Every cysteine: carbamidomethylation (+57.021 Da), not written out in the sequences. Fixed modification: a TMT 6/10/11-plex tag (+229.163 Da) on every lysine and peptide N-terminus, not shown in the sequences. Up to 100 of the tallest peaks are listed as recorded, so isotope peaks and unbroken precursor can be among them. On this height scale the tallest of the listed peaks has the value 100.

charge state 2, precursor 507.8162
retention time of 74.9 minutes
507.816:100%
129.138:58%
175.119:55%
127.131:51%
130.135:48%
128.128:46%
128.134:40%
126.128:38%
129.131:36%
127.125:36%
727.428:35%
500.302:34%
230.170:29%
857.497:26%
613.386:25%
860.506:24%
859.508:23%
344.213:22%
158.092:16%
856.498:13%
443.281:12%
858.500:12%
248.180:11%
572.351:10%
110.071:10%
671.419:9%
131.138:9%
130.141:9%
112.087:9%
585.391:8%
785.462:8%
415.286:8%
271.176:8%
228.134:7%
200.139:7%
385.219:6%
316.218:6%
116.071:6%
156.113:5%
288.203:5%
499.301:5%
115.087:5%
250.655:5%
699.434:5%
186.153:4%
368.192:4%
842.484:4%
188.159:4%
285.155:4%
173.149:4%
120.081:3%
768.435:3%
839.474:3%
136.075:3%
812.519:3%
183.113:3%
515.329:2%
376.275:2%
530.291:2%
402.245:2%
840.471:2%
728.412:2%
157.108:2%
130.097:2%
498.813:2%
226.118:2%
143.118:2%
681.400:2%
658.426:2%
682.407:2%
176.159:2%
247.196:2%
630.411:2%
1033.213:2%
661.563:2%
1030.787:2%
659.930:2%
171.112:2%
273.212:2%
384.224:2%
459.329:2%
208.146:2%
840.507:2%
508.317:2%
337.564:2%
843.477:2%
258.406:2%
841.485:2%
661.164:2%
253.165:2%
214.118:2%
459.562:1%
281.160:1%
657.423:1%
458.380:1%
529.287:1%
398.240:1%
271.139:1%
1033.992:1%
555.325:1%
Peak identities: 175.119 y1 | 288.203 y2 | 402.245 y3 | 515.329 y4 | 572.351 y5 | 671.419 y6 | 344.213 b1 | 443.281 b2 | 500.302 b3 | 613.386 b4 | 727.428 b5 | 840.507 b6 | 157.108 y1-H2O | 158.092 y1-NH3 | 271.176 y2-NH3 | 385.219 y3-NH3 | 555.325 y5-NH3 | 316.218 a1 | 415.286 a2 | 585.391 a4 | 699.434 a5 | 812.519 a6 | 498.813 p-H2O++ | 499.301 p-NH3++ | 507.816 p++ | 143.118 int GL-CO | 171.112 int GL | 200.139 int LN-CO | 228.134 int LN | 285.155 int GLN | 384.224 int VGLN | 398.240 int GLNL | 112.087 R-NH3 immonium | 230.170 intact tag | 126.128 reporter | 127.125 reporter | 127.131 reporter | 128.128 reporter | 128.134 reporter | 129.131 reporter | 129.138 reporter | 130.135 reporter | 130.141 reporter | 131.138 reporter | 508.317 p++ M+1
Suggested sequence: NVGLNLR, 99%
Mods: only the fixed ones; Formula: C41[13C]4H80N13[15N]O12; Calculated monoisotopic mass: 1013.6185 Da; Precursor mass error: -0.6 ppm; Backbone bonds with an ion: 6 of 6; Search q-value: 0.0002; Taxon: Mus musculus; Precursor neutral mass: 1013.618 Da

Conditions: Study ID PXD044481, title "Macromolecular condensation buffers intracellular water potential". The sample was obtained from Mus musculus. Sample details: material: primary lung fibroblasts; tmt channels: control, hypoosmotic, hyperosmotic, low temperature, high temperature (duplicates) mixed in one run. enzyme=trypsin. Spectra were acquired by HCD fragmentation; the instrument was Q Exactive.